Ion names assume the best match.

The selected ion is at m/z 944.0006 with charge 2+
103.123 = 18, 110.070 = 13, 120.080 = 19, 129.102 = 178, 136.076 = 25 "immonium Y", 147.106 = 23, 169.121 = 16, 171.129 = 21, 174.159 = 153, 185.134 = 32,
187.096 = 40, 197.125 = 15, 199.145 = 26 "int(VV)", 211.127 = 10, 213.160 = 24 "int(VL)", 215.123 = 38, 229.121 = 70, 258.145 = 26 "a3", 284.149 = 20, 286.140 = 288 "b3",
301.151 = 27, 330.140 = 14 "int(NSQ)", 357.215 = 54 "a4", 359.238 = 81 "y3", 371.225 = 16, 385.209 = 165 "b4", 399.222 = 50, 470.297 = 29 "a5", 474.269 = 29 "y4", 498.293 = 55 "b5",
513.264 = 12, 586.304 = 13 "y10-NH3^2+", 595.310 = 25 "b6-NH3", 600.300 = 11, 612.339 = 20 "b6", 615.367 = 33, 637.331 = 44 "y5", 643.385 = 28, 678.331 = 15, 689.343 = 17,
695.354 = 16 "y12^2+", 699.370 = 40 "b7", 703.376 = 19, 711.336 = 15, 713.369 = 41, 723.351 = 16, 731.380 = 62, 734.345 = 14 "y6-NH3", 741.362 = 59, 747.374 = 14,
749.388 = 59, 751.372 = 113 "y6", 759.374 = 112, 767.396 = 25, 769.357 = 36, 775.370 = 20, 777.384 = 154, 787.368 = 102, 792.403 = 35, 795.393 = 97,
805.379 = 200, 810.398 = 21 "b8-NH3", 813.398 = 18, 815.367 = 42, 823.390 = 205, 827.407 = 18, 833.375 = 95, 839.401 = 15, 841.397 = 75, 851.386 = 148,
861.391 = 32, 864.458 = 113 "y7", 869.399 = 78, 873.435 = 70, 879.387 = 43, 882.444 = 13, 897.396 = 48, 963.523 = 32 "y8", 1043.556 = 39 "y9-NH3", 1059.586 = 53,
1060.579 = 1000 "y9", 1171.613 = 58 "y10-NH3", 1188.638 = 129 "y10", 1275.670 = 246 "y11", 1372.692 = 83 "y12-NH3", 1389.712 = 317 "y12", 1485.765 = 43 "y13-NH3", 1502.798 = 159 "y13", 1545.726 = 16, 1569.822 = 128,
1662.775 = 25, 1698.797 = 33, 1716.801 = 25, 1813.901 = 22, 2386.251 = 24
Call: ADVVLNSQPVLNYDALR (confidence 99%)
Chemical formula: C83H135N23O27
Precursor error: -1.7 ppm
Backbone bonds with an ion: 12 of 16
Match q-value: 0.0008
Precursor neutral mass: 1885.987 Da
Termini: one end was not made by the enzyme
Order not shown by the fragments: A1-V3, A15-R17

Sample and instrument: The enzyme used for digestion was trypsin.